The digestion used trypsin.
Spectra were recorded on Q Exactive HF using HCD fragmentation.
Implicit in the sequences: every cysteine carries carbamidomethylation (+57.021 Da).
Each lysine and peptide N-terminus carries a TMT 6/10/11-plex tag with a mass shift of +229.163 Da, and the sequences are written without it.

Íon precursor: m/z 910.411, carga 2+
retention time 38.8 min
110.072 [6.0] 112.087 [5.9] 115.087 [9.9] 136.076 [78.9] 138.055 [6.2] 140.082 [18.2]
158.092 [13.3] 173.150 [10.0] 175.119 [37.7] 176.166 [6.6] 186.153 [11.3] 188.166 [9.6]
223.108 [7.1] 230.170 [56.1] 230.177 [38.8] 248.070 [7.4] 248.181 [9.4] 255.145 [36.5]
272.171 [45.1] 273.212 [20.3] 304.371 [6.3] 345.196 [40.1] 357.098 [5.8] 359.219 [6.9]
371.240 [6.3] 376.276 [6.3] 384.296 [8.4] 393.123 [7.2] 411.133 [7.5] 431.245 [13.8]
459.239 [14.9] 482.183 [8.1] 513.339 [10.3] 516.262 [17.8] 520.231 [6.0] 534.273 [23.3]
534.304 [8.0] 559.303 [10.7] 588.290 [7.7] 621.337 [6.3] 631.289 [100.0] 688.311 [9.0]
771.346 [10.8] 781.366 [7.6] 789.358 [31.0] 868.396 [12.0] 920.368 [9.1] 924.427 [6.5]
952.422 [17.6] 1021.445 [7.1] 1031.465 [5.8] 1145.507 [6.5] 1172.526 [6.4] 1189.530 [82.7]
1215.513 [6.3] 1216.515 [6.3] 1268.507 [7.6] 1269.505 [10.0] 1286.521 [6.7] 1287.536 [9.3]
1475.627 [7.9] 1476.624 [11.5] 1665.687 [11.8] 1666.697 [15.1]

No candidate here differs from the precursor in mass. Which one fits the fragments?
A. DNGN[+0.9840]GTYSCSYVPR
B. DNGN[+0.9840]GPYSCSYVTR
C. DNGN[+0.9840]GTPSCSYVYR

The answer is DNGN[+0.9840]GTYSCSYVPR, option A.

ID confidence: confident, 99%
Labelled peaks: b4 (631.29), y10 (1189.53), imm(Y) (136.08), cleaved tag (230.17), y2 (272.17), b1 (345.20), y1 (175.12), y2-NH3 (255.15), b6 (789.36), b3 (516.26), b7 (952.42), b2 (459.24), a2 (431.25), y1-NH3 (158.09), y7 (868.40), y13 isotope (1476.62), b6-H2O (771.35), b10-H2O isotope (1269.51), y11-NH3 (1287.54), b5 (688.31), y4 (534.30), y13 (1475.63), y6 (781.37), b10-H2O (1268.51), int. YSC (411.13), int. SC (248.07), int. YSC-H2O (393.12), b8-H2O (1021.45), b10 (1286.52), a7 (924.43), y3 (371.24), y5 (621.34), imm(R-NH3) (112.09), y8 (1031.47)